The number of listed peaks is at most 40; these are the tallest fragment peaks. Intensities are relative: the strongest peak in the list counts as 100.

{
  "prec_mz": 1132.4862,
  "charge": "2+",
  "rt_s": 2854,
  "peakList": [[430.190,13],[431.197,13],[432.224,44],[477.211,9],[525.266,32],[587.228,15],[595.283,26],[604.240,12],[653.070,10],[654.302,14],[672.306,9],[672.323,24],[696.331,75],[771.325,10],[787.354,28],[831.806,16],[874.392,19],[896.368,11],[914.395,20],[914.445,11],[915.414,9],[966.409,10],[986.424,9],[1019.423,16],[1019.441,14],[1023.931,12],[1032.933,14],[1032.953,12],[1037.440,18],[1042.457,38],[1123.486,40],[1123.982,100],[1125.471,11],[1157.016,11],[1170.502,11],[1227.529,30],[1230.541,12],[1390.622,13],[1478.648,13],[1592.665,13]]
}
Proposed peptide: TVNDLEDSYGQQW[+31.9898]TYEQR
How sure: fairly high
Error: -3.8 ppm
Bond coverage: 11 of 17
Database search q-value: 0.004
Protein match: Sodium/potassium-transporting ATPase subunit alpha-3 (ATP1A3, P13637)
Position in protein: 884-901
Taxon: Homo sapiens
Measured neutral mass: 2262.958 Da
Residues the ladder does not order: T1-D4, L5-E6, E16-R18
Interpreted peaks:
1123.98 → parent-NH3++
696.33 → y5
432.22 → y3
1123.49 → parent-H2O++
1042.46 → y7
525.27 → b5-H2O
1227.53 → y9
787.35 → b7
595.28 → y4
672.32 → b6
914.40 → y6
874.39 → b8
1037.44 → b9
1019.42 → b9-H2O
654.30 → b6-H2O
1592.67 → y12
430.19 → b4
1390.62 → y10
1023.93 → y16-NH3++
1170.50 → y8
966.41 → y15-H2O++
477.21 → internal-YGQQ

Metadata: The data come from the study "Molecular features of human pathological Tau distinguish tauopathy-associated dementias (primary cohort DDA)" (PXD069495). Sample origin: Homo sapiens. The peptides come from proteins digested with trypsin. Acquired on timsTOF Pro.